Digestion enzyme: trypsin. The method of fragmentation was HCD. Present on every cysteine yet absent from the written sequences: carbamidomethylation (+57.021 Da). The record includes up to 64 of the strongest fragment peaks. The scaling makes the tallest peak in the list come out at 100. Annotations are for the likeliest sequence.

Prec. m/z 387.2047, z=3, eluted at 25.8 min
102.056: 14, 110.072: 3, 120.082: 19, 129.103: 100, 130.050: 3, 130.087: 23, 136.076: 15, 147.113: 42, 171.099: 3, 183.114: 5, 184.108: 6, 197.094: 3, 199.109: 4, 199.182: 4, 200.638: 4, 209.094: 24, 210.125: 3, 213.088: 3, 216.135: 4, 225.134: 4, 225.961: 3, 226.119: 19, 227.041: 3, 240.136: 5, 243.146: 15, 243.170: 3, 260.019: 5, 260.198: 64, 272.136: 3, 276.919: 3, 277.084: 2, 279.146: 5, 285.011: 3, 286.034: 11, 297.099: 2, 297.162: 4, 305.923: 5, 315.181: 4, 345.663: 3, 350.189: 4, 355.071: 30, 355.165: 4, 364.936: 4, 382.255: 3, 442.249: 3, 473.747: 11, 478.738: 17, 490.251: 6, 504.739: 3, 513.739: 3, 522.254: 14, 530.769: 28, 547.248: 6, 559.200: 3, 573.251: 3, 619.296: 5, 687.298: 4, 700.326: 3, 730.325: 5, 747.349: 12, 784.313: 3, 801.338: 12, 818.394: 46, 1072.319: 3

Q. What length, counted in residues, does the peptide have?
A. Peptide length = 10 residues.

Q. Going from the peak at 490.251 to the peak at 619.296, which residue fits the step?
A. The two peaks differ by 129.045; this matches glutamate (E), residue mass 129.043.

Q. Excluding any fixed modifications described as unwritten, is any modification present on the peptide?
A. Negative.

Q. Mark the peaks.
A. 102.056 is immonium E, 129.103 is y1-H2O, 130.087 is y1-NH3, 147.113 is y1, 197.094 is b2-NH3, 243.170 is y2-NH3, 260.198 is y2, 473.747 is y8 2+, 490.251 is y4, 522.254 is y9-NH3 2+, 530.769 is y9 2+, 619.296 is y5, 730.325 is y6-NH3, 747.349 is y6, 818.394 is y7

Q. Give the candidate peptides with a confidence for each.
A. VNKAQEDDLK (very strong, 99%)

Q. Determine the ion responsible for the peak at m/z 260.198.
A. That peak, m/z 260.198, is y2: the last 2 residues (LK), charge 1+.

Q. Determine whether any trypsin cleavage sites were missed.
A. 1, namely after K3.

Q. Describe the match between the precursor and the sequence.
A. theoretical_mz=387.2033; error=+3.6 ppm.